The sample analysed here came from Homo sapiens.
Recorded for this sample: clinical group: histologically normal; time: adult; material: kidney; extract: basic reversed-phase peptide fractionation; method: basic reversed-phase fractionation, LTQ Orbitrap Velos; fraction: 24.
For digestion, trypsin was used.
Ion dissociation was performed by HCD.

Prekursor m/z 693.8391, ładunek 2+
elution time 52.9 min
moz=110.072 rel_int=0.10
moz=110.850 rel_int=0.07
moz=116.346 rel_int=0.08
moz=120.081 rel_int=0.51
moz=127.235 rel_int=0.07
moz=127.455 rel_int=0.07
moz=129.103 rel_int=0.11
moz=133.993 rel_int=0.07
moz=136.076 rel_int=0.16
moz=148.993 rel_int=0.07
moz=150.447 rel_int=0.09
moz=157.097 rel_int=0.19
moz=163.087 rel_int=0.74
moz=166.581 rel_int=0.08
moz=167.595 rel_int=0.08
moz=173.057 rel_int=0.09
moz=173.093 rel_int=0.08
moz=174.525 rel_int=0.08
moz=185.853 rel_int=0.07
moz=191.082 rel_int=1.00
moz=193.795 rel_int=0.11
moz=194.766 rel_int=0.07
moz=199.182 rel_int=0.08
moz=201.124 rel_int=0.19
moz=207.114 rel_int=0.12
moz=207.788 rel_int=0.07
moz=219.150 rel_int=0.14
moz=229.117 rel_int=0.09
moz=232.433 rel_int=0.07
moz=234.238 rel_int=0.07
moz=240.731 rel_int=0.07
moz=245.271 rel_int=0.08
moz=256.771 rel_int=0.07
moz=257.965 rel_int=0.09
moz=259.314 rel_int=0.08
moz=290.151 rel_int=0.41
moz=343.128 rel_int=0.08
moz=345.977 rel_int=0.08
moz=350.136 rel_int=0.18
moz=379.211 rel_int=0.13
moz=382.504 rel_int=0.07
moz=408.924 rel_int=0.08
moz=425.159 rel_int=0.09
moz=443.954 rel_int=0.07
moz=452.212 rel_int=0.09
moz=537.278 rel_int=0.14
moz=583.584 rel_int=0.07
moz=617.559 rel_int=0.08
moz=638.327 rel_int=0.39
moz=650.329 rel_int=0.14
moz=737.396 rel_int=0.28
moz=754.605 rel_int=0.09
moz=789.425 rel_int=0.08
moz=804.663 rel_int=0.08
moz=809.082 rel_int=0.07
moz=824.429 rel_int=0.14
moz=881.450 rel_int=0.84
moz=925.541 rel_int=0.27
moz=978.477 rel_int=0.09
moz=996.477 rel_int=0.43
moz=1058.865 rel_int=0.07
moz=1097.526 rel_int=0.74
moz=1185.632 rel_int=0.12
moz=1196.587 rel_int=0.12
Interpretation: (carb)-FVTDGSVTASGFR, probability 99%
PTMs: carbamylation on the N-terminus | Calculated mass: 1385.6575 Da | Mass error: +4.4 ppm | Cleavages seen: 9 of 12 | Protein: Cubilin (CUBN, O60494) | Taxon: Homo sapiens | Observed mass: 1385.664 Da | Order not shown by the fragments: A9-S10, G11-R13
Peak identities: 379.211 [y3]; 537.278 [y5]; 638.327 [y6]; 737.396 [y7]; 824.429 [y8]; 881.450 [y9]; 996.477 [y10]; 1097.526 [y11]; 1196.587 [y12]; 191.082 [b1]; 290.151 [b2]; 163.087 [a1]; 173.057 [int(DG)]; 173.093 [int(TA)]; 201.124 [int(VT)]; 120.081 [imm(F)]